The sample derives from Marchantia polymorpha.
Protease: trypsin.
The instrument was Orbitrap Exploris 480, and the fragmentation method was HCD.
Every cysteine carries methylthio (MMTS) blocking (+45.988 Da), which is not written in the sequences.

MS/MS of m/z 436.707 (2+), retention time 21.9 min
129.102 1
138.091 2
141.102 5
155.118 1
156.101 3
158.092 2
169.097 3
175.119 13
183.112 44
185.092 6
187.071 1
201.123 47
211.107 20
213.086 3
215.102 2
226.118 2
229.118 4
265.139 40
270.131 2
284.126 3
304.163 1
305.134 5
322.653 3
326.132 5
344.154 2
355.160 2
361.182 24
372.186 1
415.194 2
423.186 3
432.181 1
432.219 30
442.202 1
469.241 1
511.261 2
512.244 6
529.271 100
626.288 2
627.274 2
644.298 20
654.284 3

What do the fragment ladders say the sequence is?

The neutral mass is 871.399 Da for the 2+ precursor at m/z 436.707.

y ladder, starting at 19.018 for water plus a proton, read from the C-terminus:
y1 175.119: +156.101 = R
y2 304.163: +129.044 = E
y3 361.182: +57.019 = G
y4 432.219: +71.037 = A
y5 529.271: +97.052 = P
y6 644.298: +115.027 = D
MH+ - last y ion: 228.11 = a gap that fits D + L/I, or E + V, or M + P (order open)

Together the steps give <gap 228.11>DPAGER, with each open stretch written as its mass.

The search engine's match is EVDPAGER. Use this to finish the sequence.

EV weighs 228.111, for the gap of 228.11.
The peptide's calculated mass is 871.404 Da.

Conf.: 99%
Ion assignments: 141.102 -> internal-PA-CO, 158.092 -> y1-NH3, 169.097 -> internal-PA, 175.119 -> y1, 185.092 -> internal-DP-CO, 187.071 -> internal-GE, 201.123 -> a2, 211.107 -> b2-H2O, 213.086 -> internal-DP, 215.102 -> internal-VD, 226.118 -> internal-PAG, 229.118 -> b2, 265.139 -> y5++, 304.163 -> y2, 322.653 -> y6++, 326.132 -> b3-H2O, 344.154 -> y3-NH3, 355.160 -> internal-PAGE, 361.182 -> y3, 372.186 -> y7++, 415.194 -> y4-NH3, 423.186 -> b4-H2O, 432.219 -> y4, 511.261 -> y5-H2O, 529.271 -> y5, 626.288 -> y6-H2O, 627.274 -> y6-NH3, 644.298 -> y6